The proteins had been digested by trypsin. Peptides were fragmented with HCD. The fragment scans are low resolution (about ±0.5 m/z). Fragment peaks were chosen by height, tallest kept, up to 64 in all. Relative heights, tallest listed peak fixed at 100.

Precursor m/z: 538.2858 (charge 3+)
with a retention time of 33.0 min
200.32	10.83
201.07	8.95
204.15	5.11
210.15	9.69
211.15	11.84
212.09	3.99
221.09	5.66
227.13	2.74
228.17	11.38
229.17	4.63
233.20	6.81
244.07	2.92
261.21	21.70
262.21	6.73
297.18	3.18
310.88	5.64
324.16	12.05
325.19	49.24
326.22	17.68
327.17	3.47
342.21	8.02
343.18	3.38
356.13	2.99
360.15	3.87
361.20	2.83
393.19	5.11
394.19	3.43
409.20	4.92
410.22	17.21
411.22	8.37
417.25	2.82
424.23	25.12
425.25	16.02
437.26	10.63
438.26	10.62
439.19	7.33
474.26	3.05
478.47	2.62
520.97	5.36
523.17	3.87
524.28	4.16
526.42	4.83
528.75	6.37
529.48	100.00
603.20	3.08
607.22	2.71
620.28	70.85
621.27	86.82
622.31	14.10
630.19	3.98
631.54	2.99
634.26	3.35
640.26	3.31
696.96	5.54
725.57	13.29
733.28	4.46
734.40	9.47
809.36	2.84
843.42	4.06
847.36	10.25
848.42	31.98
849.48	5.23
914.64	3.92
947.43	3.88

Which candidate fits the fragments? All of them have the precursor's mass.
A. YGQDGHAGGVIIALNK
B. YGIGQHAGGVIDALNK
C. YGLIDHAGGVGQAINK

Chosen: C (YGLIDHAGGVGQAINK). The matched b and y ions number 9 for A, 7 for B and 12 for C.

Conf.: 0.99
Marked peaks:
- 221.09: b2
- 261.21: y2
- 520.97: b11++
- 526.42: y11++
- 620.28: b13++
- 696.96: y14++
- 725.57: y15++
- 843.42: y9
- 914.64: y10